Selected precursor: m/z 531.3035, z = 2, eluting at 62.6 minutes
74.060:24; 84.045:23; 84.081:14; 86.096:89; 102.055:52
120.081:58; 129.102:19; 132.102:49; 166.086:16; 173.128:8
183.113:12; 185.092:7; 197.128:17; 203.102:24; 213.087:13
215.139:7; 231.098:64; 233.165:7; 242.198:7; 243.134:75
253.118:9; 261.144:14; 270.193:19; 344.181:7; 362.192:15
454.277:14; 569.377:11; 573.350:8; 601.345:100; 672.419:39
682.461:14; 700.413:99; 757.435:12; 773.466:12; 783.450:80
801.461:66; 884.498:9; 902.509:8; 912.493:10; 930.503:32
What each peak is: Imm-T (74.060); Imm-E-H2O (84.045); Imm-L/I (86.096); Imm-E (102.055); Imm-F (120.081); y1 (132.102); int(PS) (185.092); int(TE-CO) (203.102); int(TE-H2O) (213.087); int(TE) (231.098); a2 (242.198); y2-H2O (243.134); y2 (261.144); b2 (270.193); y3-H2O (344.181); y3 (362.192); b4 (454.277); a5 (573.350); b5 (601.345); a6 (672.419); b6 (700.413); a7 (773.466); b7-H2O (783.450); b7 (801.461); a8 (902.509); b8-H2O (912.493); b8 (930.503)
Match: RIPSFVTEL - 99%
PTMs: none
Molecular formula: C49H80N12O14
Cleavages seen: 6 of 8
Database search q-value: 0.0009
Protein: Golgi-specific brefeldin A-resistance guanine nucleotide exchange factor 1 (GBF1, Q92538)
Position in protein: 531-539
Observed mass: 1060.592 Da

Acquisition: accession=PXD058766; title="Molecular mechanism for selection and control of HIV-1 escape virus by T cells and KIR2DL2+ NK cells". The study's record names Homo sapiens and Human immunodeficiency virus 1. The sample: strain: CD4.221-C*12:02; material: B lymphoblastoid cells; treatment: HIV-1 NL4-3 PolV472A infection; genotype: virus Pol V472A mutant; time: 3 days post infection; extract: HLA class I peptides (W6/32 immunoprecipitation); fraction: even fraction pool. Sample preparation did not include digestion with a protease. Recorded on Q Exactive HF.